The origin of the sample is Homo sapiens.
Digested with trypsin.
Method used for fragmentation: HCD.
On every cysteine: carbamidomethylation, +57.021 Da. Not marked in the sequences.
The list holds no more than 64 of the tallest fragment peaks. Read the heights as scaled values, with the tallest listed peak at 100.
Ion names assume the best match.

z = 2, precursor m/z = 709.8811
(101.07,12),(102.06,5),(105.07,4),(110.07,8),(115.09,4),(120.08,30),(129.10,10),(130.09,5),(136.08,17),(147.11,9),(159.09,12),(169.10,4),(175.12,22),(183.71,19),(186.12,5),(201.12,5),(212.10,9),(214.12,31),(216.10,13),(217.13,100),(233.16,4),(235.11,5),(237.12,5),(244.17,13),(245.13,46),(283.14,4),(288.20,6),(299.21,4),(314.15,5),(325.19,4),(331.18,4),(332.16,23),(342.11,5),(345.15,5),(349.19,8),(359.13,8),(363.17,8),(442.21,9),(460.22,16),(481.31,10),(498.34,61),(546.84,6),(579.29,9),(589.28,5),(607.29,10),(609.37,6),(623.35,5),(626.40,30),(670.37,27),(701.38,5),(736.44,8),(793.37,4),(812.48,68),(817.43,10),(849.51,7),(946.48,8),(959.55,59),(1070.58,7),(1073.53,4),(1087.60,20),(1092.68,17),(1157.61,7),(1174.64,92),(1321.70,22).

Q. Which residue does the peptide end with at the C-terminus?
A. Arginine (R)

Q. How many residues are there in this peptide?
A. Length: 11 residues.

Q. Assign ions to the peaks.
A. {"y(1)+ +R": 175.12, "y(2)+ +L": 288.20, "y(4)+ +PL": 498.34, "y(5)+ +Q": 626.40, "y(6)+ +W": 812.48, "y(7)+ +F": 959.55, "y(8)+ +Q": 1087.60, "y(9)+ +S": 1174.64, "y(10)+ +F": 1321.70, "b(2)+ +PF": 245.13, "b(3)+ +S": 332.16, "b(4)+ +Q": 460.22, "b(5)+ +F": 607.29, "b(6)+ +W": 793.37, "y(4)-NH3+": 481.31, "y(5)-NH3+": 609.37, "y(8)-NH3+": 1070.58, "y(9)-NH3+": 1157.61, "b(3)-H2O+": 314.15, "b(4)-H2O+": 442.21, "b(5)-H2O+": 589.28, "a(2)+": 217.13, "a(5)+": 579.29, "SQ internal": 216.10, "FS internal": 235.11, "FSQ internal": 363.17, "Q immonium": 101.07, "F immonium": 120.08, "W immonium": 159.09}

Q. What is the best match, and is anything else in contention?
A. PFSQFWQPLLR
How sure: confident, 99%